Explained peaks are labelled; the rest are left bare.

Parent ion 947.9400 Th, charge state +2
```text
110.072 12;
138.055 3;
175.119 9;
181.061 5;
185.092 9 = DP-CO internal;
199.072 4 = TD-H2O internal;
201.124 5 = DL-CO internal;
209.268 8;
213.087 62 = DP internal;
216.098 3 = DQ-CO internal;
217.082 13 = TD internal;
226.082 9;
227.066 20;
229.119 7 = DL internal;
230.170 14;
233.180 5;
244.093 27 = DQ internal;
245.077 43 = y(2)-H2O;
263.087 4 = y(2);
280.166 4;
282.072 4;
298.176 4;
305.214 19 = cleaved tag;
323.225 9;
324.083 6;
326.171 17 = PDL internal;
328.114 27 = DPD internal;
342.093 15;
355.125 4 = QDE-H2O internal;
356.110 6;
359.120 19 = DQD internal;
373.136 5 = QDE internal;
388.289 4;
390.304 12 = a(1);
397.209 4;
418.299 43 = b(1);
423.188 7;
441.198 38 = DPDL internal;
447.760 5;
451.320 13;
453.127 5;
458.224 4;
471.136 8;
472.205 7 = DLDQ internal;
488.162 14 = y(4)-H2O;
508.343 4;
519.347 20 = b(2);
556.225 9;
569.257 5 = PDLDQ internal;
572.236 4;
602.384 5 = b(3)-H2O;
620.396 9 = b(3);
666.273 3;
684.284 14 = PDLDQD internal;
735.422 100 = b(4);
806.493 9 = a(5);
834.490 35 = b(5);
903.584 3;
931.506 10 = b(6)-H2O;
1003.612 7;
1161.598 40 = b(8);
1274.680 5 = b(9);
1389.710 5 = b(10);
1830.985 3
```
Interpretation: [TMTpro]-LTTDVDPDLDQDED 0.99
Modifications: a TMTpro tag on the N-terminus
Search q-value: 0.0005
Source protein: Triple QxxK/R motif-containing protein (TRIQK, Q629K1)
Position in protein: 73-86
Species: Homo sapiens
Measured neutral mass: 1893.865 Da
Order taken from the database: D6-D8, Q11-D12, E13-D14

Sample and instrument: The sample is from Homo sapiens. The peptides result from digestion with trypsin. Acquisition instrument: Q Exactive HF-X. Fragments with a clear isotope pattern were recalculated as singly charged ions.